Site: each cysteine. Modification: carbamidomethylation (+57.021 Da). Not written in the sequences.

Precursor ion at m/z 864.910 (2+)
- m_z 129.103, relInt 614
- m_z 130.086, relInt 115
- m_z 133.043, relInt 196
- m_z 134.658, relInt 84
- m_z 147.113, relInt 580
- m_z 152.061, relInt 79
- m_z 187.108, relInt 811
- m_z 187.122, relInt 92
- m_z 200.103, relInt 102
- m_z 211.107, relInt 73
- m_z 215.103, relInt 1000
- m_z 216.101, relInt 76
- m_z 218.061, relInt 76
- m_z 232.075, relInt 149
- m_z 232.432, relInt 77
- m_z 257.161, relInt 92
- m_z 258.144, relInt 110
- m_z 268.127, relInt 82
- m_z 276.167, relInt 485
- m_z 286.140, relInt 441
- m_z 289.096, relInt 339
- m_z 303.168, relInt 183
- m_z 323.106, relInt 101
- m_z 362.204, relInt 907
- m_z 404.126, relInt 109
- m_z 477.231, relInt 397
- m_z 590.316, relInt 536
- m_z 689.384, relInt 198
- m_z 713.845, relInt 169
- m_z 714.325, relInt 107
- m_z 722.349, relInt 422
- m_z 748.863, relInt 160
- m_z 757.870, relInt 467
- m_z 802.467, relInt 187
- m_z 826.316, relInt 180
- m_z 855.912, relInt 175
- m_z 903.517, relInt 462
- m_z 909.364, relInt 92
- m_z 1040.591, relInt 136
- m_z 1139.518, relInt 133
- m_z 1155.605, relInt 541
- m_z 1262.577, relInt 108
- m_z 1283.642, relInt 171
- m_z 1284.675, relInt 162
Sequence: DVACGAN[Deamidated]HTLVLDSQK (firm, 99%)
Mods: deamidation on N7 | Chemical formula: C71H117N21O27S | Monoisotopic mass: 1727.8148 Da | Share of listed intensity explained: 80% | Bonds covered: 10 of 15 | Protein match: Protein RCC2 (RCC2, Q9P258) | Position in protein: 334-349 | Organism: Homo sapiens | Stretches of unproven order: D1-V2, C4-A6, N7-H8, S14-Q15
Matched peaks:
ion	m/z
b2	215.103
y3	362.204
a2	187.108
y1-H2O	129.103
y1	147.113
y10	1155.605
y5	590.316
y14++	757.870
y8	903.517
b3	286.140
y13++	722.349
y4	477.231
ACG internal	289.096
y6	689.384
imm. C(cam)	133.043
y7	802.467
b8	826.316
prec-H2O++	855.912
y14-H2O++	748.863
AC internal	232.075
b11	1139.518
y1-NH3	130.086
a3	258.144
CGAN[Deamidated] internal	404.126
y2-H2O	257.161
b3-H2O	268.127
CG internal	218.061

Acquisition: Species: Homo sapiens. The sample: material: erythroid cells differentiated from umbilical cord blood; fraction: SCX fraction 2; method: label-free, Q Exactive. The peptides come from proteins digested with trypsin. Fragmentation technique: HCD.